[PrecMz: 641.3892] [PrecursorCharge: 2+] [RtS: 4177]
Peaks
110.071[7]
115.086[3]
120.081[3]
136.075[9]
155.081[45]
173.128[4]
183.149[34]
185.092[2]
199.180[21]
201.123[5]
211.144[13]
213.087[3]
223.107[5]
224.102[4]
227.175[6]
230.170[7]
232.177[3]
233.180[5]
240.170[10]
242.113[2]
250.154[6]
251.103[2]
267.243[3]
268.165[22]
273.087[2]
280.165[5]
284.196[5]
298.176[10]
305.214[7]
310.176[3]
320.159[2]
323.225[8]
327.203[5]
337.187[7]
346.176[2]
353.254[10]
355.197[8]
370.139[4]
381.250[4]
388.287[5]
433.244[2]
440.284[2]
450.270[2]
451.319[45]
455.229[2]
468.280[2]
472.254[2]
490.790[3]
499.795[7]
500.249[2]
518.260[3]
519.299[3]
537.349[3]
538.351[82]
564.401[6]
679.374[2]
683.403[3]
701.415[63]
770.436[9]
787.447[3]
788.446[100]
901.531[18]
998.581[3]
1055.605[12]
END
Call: ILGPLSYSK[TMTpro] 99%
Elemental formula: C54[13C]7H101N11[15N]2O16; Mass error: -2.1 ppm; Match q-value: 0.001; Protein match: Lumican (LUM, P51884); Protein positions: 297-305; Protein's organism: Homo sapiens; Residues the ladder does not order: none
Fragment ions: 788.446 is y4, 538.351 is y2, 701.415 is y3, 451.319 is y1, 155.081 is int(GP), 183.149 is int(PL-CO), 268.165 is int(LGP), 199.180 is a2, 901.531 is y5, 211.144 is int(PL), 1055.605 is y7, 353.254 is a4, 298.176 is int(PLS), 770.436 is y4-H2O, 136.075 is imm. Y, 355.197 is int(GPLS), 499.795 is y6++, 305.214 is cleaved tag, 227.175 is b2, 280.165 is int(PLS-H2O), 223.107 is int(SY-CO), 284.196 is b3, 201.123 is int(LS), 381.250 is b4, 173.128 is int(LS-CO), 490.790 is y6-H2O++, 998.581 is y6, 683.403 is y3-H2O, 519.299 is y7-H2O++, 251.103 is int(SY)

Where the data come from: Sample from Homo sapiens. The protease used was trypsin. Note that the data were acquired on Orbitrap Exploris 480 with HCD fragmentation.